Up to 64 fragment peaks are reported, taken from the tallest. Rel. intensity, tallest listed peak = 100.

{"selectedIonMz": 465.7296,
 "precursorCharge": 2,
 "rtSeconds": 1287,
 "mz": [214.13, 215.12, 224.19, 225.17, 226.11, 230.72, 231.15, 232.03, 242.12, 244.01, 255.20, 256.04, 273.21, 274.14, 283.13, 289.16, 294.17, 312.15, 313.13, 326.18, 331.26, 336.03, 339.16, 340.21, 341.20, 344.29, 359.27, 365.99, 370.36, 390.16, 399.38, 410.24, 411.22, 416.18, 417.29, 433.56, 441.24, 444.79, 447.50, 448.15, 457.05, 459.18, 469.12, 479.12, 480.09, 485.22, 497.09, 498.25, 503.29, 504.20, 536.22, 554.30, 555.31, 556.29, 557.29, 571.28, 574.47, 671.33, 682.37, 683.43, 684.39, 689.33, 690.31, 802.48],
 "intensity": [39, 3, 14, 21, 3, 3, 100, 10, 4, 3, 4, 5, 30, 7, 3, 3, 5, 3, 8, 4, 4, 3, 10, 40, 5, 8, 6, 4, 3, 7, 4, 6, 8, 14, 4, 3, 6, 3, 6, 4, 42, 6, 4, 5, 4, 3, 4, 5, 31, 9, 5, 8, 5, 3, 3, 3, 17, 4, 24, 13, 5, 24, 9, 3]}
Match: QLDASGKPD
Assignment confidence: 99%
Elemental formula: C38H63N11O16
Monoisotopic mass: 929.4454 Da
Share of listed intensity explained: 70%
Protein: Oxygen-evolving enhancer protein 1-1, chloroplastic (PSBO1, P23321)
Protein positions: 217-225
Observed mass: 929.445 Da
Specificity: one end was not made by the enzyme
Residues the ladder does not order: P8-D9
Fragment matches: y2 (231.15), p-H2O++ (457.05), b3-NH3 (340.21), a2 (214.13), y5 (503.29), y7 (689.33), b7-H2O (682.37), b2-NH3 (225.17), y6 (574.47), b2-H2O (224.19), y4 (416.18), b7-H2O isotope (683.43), b3-H2O (339.16), y7 isotope (690.31), y5 isotope (504.20), b4-NH3 (411.22), b6-H2O (554.30), b4-H2O (410.24), y3 (359.27), b5-NH3 (498.25), y7-H2O (671.33), b2 (242.12), y4 isotope (417.29), y5-H2O (485.22), y8 (802.48)

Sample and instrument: Sample origin: Arabidopsis thaliana. Experimental condition: genotype: DCS5 overexpression (YFP tag); treatment: immunoprecipitation bait DCS5 (YFP tag). Proteins were subjected to digestion with trypsin. Fragmentation: HCD; instrument: Orbitrap Fusion. Low-resolution MS/MS; allow 0.5 m/z on fragment masses.